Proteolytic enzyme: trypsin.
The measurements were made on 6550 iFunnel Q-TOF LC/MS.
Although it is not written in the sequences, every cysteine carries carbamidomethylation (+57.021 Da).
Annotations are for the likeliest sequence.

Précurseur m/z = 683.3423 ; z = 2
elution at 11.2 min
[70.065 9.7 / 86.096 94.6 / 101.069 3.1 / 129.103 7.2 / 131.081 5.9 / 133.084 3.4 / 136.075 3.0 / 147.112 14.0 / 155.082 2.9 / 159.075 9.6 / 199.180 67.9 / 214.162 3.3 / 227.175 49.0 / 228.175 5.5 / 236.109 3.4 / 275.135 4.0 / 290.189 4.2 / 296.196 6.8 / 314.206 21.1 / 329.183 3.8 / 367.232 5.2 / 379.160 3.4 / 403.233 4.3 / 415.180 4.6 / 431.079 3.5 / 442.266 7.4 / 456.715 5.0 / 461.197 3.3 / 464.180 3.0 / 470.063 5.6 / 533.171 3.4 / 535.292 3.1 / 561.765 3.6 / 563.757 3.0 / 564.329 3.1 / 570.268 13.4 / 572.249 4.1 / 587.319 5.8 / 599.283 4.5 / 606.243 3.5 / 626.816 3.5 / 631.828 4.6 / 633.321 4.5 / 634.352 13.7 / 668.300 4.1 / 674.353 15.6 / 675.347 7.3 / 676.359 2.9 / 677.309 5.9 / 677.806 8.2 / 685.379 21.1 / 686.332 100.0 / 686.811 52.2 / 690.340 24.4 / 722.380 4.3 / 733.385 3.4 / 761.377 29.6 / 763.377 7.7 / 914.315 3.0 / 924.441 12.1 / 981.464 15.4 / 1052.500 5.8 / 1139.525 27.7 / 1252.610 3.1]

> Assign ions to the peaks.
| m/z | ion |
|---|---|
| 86.096 | L/I immonium |
| 199.180 | a2 |
| 227.175 | b2 |
| 761.377 | y8 |
| 1139.525 | y12 |
| 690.340 | y7 |
| 314.206 | b3 |
| 674.353 | p-H2O²⁺ |
| 981.464 | y10 |
| 147.112 | y1 |
| 570.268 | y12²⁺ |
| 924.441 | y9 |
| 159.075 | int(SA) |
| 442.266 | b5 |
| 129.103 | y1-H2O |
| 296.196 | b3-H2O |
| 131.081 | int(SA-CO) |
| 1052.500 | y11 |
| 587.319 | b6-H2O |
| 367.232 | b4-H2O |
| 633.321 | y6 |
| 403.233 | y4 |
| 329.183 | int(LSAG) |
| 561.765 | y12-NH3²⁺ |
| 626.816 | y13²⁺ |
| 733.385 | b8 |
| 379.160 | int(SAGY) |
| 1252.610 | y13 |
| 136.075 | Y immonium |
| 676.359 | b7 |

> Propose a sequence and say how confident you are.
ILSAGYAGTENAAK
How sure: probable, 90%

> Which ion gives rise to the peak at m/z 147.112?
m/z 147.112 is y1: the last residue (K), charge 1+.

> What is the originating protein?
Uncharacterized protein (HU747_04730, A0ABR6V364), residues 443 to 456.